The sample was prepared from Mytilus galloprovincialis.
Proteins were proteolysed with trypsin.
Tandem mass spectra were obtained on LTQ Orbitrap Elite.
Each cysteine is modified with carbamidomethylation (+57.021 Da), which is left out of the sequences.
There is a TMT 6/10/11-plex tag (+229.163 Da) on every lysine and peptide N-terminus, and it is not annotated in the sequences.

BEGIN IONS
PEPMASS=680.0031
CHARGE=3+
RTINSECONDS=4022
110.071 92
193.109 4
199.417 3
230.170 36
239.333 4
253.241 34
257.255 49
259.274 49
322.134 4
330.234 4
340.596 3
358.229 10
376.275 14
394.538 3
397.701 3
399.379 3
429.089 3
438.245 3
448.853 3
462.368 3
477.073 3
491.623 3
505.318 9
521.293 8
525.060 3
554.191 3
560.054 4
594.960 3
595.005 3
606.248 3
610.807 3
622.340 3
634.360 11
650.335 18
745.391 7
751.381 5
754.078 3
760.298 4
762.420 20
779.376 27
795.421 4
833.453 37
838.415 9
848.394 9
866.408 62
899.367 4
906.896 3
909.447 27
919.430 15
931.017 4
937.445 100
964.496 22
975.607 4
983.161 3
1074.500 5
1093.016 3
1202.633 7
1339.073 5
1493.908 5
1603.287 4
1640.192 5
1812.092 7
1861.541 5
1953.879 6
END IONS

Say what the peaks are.
376.275 [y1], 505.318 [y2], 634.360 [y3], 762.420 [y4], 833.453 [y5], 964.496 [y6], 358.229 [b1], 521.293 [b2], 650.335 [b3], 779.376 [b4], 866.408 [b5], 937.445 [b6], 1074.500 [b7], 745.391 [y4-NH3], 848.394 [b5-H2O], 919.430 [b6-H2O], 330.234 [a1], 622.340 [a3], 751.381 [a4], 838.415 [a5], 909.447 [a6], 110.071 [H immonium], 230.170 [whole tag]

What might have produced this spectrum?
QYEESAHMAQEEK
Estimated confidence: confident

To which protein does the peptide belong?
Radixin (MGAL_10B004859, A0A8B6D723), residues 408 to 420; number of other genes with the same peptide: 2.

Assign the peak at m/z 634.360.
Ion: y3. m/z: 634.360. Corresponds to the last 3 residues (EEK), charge 1+.

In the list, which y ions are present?
y1, y2, y3, y4, y5 and y6.